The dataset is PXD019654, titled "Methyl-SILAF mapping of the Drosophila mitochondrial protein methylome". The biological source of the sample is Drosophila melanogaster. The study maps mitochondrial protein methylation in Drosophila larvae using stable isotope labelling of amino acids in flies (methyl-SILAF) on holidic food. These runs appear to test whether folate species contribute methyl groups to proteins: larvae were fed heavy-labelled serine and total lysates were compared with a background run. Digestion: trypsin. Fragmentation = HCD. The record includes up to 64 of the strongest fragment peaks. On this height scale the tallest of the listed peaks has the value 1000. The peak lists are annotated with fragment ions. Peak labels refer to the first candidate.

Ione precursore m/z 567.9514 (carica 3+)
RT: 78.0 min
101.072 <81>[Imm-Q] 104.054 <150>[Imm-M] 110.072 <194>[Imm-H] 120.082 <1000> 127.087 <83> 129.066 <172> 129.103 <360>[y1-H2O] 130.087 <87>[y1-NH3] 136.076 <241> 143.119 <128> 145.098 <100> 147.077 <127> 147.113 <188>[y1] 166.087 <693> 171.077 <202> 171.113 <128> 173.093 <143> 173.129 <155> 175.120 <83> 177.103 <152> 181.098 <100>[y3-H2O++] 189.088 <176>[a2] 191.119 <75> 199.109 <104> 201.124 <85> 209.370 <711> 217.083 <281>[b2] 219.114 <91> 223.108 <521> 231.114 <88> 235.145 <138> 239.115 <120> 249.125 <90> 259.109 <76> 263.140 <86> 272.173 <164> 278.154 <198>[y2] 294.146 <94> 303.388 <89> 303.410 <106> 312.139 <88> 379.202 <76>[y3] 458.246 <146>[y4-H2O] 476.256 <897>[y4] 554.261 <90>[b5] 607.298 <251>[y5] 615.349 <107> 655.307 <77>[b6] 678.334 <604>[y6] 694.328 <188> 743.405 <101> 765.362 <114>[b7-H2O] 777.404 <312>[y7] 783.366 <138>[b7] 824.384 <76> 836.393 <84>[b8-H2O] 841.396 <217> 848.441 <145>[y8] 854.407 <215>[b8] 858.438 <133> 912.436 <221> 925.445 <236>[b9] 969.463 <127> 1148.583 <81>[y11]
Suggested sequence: TDVTHTQAAVAMPTMK
Confidence: 0.99
PTMs: none
Share of listed intensity explained: 42%
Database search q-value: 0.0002